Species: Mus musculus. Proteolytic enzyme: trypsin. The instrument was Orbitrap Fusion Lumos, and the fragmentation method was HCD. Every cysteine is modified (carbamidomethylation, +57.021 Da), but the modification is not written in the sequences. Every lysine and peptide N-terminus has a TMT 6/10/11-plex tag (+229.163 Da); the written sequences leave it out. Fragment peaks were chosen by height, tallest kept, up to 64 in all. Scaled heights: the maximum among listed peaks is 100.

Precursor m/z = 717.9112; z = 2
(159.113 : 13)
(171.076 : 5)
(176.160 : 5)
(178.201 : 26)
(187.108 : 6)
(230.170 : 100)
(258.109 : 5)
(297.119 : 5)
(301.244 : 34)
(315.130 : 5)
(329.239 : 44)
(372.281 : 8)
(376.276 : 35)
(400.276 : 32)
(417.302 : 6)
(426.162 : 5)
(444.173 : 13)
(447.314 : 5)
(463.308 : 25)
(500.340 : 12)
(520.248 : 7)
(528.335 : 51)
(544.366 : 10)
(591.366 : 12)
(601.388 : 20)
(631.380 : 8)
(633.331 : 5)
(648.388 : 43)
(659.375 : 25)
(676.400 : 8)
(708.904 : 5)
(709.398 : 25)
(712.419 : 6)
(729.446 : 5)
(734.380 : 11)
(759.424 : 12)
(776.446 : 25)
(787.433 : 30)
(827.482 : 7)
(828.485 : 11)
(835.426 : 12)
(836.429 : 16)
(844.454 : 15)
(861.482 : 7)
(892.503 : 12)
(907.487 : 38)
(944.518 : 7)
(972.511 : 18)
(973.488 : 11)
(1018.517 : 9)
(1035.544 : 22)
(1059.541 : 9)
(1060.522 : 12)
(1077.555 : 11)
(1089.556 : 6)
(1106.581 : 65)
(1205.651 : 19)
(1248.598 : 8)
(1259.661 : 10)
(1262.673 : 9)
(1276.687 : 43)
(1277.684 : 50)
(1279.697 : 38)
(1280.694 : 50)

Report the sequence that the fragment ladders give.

In neutral form, the 2+ precursor at m/z 717.9112 has a mass of 1433.808 Da.

Starting from water plus a proton (19.018), the y series reads from the C-terminus:
y1 376.276: +357.258 = K(+229.16)
y2 463.308: +87.032 = S
y3 591.366: +128.058 = Q
y4 648.388: +57.022 = G
y5 776.446: +128.058 = Q
y6 907.487: +131.041 = M
y7 1035.544: +128.057 = Q
y8 1106.581: +71.037 = A
MH+ - last y ion: 328.23 = V with the terminal +229.16

b ions read from the N-terminal end; the starting point is a proton (1.007):
b1 329.239: +328.232 = V with the terminal +229.16
b2 400.276: +71.037 = A
b3 528.335: +128.059 = Q
b4 659.375: +131.040 = M
b5 787.433: +128.058 = Q
b6 844.454: +57.021 = G
b7 972.511: +128.057 = Q
b8 1059.541: +87.030 = S
Interval from the last b ion to the full peptide (MH+ less H2O): 357.26 = K(+229.16)

Result: VAQMQGQSK, 1433.807 Da (calculated).

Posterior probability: 99%
Explained peaks: tag ion 230.17, a_1 301.24, b_1 329.24, a_2 372.28, y_1 376.28, b_2 400.28, y_2 463.31, a_3 500.34, b_3 528.34, y_3 591.37, a_4 631.38, y_4 648.39, b_4 659.38, precursor-H2O 2+ 708.90, precursor-NH3 2+ 709.40, y_5-NH3 759.42, y_5 776.45, b_5 787.43, b_6 844.45, y_6 907.49, a_7 944.52, b_7 972.51, y_7-NH3 1018.52, y_7 1035.54, b_8 1059.54, y_8-NH3 1089.56, y_8 1106.58